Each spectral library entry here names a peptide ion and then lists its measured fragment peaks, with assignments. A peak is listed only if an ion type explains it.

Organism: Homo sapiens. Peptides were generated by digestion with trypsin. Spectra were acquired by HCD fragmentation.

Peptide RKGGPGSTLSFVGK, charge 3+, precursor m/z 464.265
120.081: 756 <imm(F)>
129.103: 784 <y1-H2O>
130.087: 199 <y1-NH3>
147.113: 410 <y1>
155.082: 127 <internal GP>
186.124: 197 <y2-H2O>
204.135: 999 <y2>
235.108: 149 <internal SF>
248.654: 191 <b5 2+>
303.203: 342 <y3>
311.675: 249 <b7-H2O 2+>
320.680: 146 <b7 2+>
362.199: 297 <b8-H2O 2+>
371.205: 357 <b8 2+>
399.247: 266 <b4>
450.272: 166 <y4>
458.262: 168 <precursor-H2O 3+>
458.597: 178 <precursor-H2O 3+ iso1>
462.258: 177 <b10-H2O 2+>
471.263: 123 <b10 2+>
536.294: 114 <b6-NH3>
537.304: 970 <y5>
544.797: 156 <b11 2+>
553.321: 293 <b6>
594.336: 223 <b12 2+>
640.352: 165 <b7>
650.388: 579 <y6>
723.390: 140 <b8-H2O>
741.404: 428 <b8>
751.435: 221 <y7>
838.469: 135 <y8>
895.491: 178 <y9>
Confidence in the match: confident

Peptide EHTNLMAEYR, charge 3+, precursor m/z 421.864
104.053: 422 <imm(M)>
110.072: 148 <imm(H)>
136.076: 591 <imm(Y)>
158.093: 84 <y1-NH3>
175.119: 437 <y1>
249.098: 105 <b2-H2O>
267.109: 171 <b2>
321.156: 90 <y2-NH3>
338.183: 405 <y2>
350.146: 98 <b3-H2O>
464.189: 139 <b4-H2O>
467.226: 177 <y3>
482.201: 299 <b4>
538.263: 999 <y4>
567.286: 108 <a5>
577.272: 144 <b5-H2O>
595.285: 354 <b5>
669.304: 225 <y5>
Confidence in the match: confident

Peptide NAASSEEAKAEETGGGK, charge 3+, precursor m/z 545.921
102.056: 61 <imm(E)>
129.103: 473 <y1-H2O>
130.087: 87 <y1-NH3>
141.066: 298 <internal AS-H2O>
147.113: 206 <y1>
158.093: 873 <a2>
159.077: 78 <internal AS>
186.088: 498 <b2>
204.134: 90 <y2>
217.081: 95 <internal SE>
240.098: 88 <b3-NH3>
257.124: 124 <b3>
261.156: 60 <y3>
318.177: 123 <y4>
419.225: 111 <y5>
474.243: 127 <y10 2+>
529.758: 84 <y11-H2O 2+>
538.762: 95 <y11 2+>
548.269: 101 <y6>
594.283: 135 <y12-H2O 2+>
603.286: 78 <y12 2+>
637.800: 61 <y13-H2O 2+>
646.803: 343 <y13 2+>
677.311: 110 <y7>
681.309: 69 <y14-H2O 2+>
690.319: 676 <y14 2+>
716.830: 124 <y15-H2O 2+>
725.837: 999 <y15 2+>
748.348: 382 <y8>
761.355: 178 <y16 2+>
876.439: 177 <y9>
947.474: 142 <y10>
1058.517: 64 <y11-H2O>
1076.521: 62 <y11>
Confidence in the match: confident

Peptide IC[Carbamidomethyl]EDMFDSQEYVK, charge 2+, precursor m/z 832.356
133.043: 195 <imm(C(cam))>
147.114: 270 <y1>
246.127: 455 <a2>
262.086: 195 <internal C[Carbamidomethyl]E-CO>
274.122: 999 <b2>
290.082: 299 <internal C[Carbamidomethyl]E>
403.166: 243 <b3>
405.108: 708 <internal C[Carbamidomethyl]ED>
518.192: 404 <b4>
536.147: 220 <internal C[Carbamidomethyl]EDM>
538.290: 283 <y4>
753.379: 525 <y6>
766.811: 246 <y12-H2O 2+>
868.407: 668 <y7>
1015.472: 908 <y8>
1146.513: 445 <y9>
1261.537: 777 <y10>
1373.563: 228 <y11-NH3>
1390.585: 952 <y11>
1550.618: 293 <y12>
Confidence in the match: confident

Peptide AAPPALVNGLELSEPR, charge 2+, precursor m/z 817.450
175.119: 26 <y1>
201.124: 19 <internal LS>
266.151: 33 <internal APP>
272.172: 85 <y2>
379.232: 25 <internal PPAL>
478.301: 22 <internal PPALV>
521.307: 20 <b6>
697.886: 47 <y13 2+>
737.903: 19 <y14-NH3 2+>
738.400: 23 <y14-NH3 2+ iso1>
746.413: 999 <y14 2+>
1014.526: 90 <y9>
1113.592: 59 <y10>
1226.673: 25 <y11>
1297.707: 22 <y12>
1394.771: 116 <y13>
1491.811: 20 <y14>
Confidence in the match: confident

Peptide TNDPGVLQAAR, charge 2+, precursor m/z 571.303
175.119: 291 <y1>
198.087: 414 <b2-H2O>
199.072: 125 <b2-NH3>
216.098: 281 <b2>
314.100: 110 <b3-NH3>
317.194: 94 <y3>
331.126: 209 <b3>
406.244: 420 <y8 2+>
445.253: 110 <y4>
558.336: 420 <y5>
714.428: 367 <y7>
811.479: 999 <y8>
926.506: 181 <y9>
Confidence in the match: confident